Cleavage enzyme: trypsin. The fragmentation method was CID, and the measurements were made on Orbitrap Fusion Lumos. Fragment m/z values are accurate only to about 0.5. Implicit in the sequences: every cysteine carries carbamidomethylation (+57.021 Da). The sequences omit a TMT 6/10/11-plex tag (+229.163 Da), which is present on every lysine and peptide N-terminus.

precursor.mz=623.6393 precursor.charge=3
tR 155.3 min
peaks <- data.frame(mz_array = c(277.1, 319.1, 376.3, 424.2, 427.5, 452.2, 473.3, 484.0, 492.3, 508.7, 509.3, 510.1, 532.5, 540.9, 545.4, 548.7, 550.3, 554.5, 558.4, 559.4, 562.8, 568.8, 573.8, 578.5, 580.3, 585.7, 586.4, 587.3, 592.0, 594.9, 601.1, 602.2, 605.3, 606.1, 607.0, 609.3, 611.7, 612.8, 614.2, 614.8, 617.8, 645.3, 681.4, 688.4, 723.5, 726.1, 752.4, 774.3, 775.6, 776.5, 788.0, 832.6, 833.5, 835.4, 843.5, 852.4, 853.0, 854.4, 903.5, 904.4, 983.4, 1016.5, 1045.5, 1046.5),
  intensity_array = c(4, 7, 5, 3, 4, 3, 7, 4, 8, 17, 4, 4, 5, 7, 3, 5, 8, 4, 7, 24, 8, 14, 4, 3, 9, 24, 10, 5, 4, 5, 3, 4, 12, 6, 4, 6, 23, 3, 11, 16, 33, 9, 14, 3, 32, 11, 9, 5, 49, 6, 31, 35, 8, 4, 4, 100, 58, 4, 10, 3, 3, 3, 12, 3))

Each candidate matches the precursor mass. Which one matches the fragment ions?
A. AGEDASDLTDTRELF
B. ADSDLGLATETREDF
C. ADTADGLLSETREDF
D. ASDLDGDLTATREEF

ASDLDGDLTATREEF, choice D. b and y ions that find a matching peak: 2 for A, 3 for B, 1 for C and 14 for D.

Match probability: 99%
Assignments: [(424.2, "y3+"), (580.3, "y4+"), (681.4, "y5+"), (752.4, "y6+"), (427.5, "y7++"), (903.5, "b7+"), (1016.5, "b8+"), (508.7, "b8++"), (559.4, "b9++"), (594.9, "b10++"), (645.3, "b11++"), (723.5, "b12++"), (788.0, "b13++"), (852.4, "b14++"), (835.4, "y7-H2O+"), (550.3, "b9-H2O++"), (617.8, "parent-H2O+++"), (904.4, "b7+ isotope")]